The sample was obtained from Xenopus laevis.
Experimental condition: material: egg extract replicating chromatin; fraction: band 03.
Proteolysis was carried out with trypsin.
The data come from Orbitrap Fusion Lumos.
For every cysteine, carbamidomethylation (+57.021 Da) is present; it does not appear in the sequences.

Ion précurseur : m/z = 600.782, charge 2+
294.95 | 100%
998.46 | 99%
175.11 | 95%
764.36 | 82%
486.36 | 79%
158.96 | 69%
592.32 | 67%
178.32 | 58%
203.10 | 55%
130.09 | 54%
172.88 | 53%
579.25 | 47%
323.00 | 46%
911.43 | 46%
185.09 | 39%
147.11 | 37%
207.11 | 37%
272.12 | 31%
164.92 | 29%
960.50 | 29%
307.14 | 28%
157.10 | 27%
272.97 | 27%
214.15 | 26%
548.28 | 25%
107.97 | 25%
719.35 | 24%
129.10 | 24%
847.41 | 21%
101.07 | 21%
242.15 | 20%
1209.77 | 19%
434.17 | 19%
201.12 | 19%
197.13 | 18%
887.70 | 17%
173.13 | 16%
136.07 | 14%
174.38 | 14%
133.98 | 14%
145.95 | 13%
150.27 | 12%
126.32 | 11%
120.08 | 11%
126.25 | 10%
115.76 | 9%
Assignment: TTSFSEIQCK
How sure: 99%
Not ruled out: none in contention
Modifications: only the fixed ones | Formula: C50H81N13O19S | Calculated mass: 1199.5492 Da | Matched intensity: 39% | Backbone bonds with an ion: 6 of 9 | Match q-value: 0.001 | Stretches of unproven order: S5-E6, I7-Q8
What each peak is: 147.11 y1; 307.14 y2; 548.28 y4; 764.36 y6; 911.43 y7; 998.46 y8; 203.10 b2; 129.10 y1-H2O; 130.09 y1-NH3; 185.09 b2-H2O; 272.12 b3-H2O; 175.11 a2; 101.07 Imm-Q; 120.08 Imm-F